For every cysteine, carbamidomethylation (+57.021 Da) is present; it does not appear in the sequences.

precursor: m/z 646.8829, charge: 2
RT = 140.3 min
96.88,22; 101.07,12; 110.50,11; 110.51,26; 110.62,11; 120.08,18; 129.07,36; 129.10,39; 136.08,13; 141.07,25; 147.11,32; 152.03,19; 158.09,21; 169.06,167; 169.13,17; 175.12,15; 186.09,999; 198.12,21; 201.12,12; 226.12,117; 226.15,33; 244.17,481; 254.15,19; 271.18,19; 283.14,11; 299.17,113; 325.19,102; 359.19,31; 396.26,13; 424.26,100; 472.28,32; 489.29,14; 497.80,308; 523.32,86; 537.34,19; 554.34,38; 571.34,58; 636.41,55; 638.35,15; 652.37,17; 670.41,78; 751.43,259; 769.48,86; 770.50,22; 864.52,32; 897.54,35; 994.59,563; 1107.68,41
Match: GQIPQVVVIDPK
Assignment confidence: near certain, 99%
Other candidates: none
PTMs: none; Theoretical neutral mass: 1291.7500 Da; Explained intensity: 85%; Bond coverage: 10 of 11; Measured neutral mass: 1291.751 Da; Residues the ladder does not order: G1-Q2
Assigned peaks: y1 = 147.11 | y2 = 244.17 | y3 = 359.19 | y4 = 472.28 | y5 = 571.34 | y6 = 670.41 | y7 = 769.48 | y8 = 897.54 | y9 = 994.59 | y9^2 = 497.80 | y10 = 1107.68 | y10^2 = 554.34 | b2 = 186.09 | b3 = 299.17 | y1-H2O = 129.10 | y2-H2O = 226.15 | y9-NH3^2 = 489.29 | b2-NH3 = 169.06 | a2 = 158.09 | a3 = 271.18 | int(PQ-CO) = 198.12 | int(PQ) = 226.12 | int(PQV) = 325.19 | int(PQVV) = 424.26 | int(PQVVV) = 523.32 | int(PQVVVI) = 636.41 | Q immonium = 101.07

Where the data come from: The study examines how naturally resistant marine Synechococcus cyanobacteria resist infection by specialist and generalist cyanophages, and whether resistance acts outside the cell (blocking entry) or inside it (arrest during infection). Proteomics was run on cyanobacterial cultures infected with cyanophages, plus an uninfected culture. Sample details: organism: Synechococcus; treatment: cyanophage infection. Proteolysis: trypsin. Fragmentation: HCD; instrument: Q Exactive.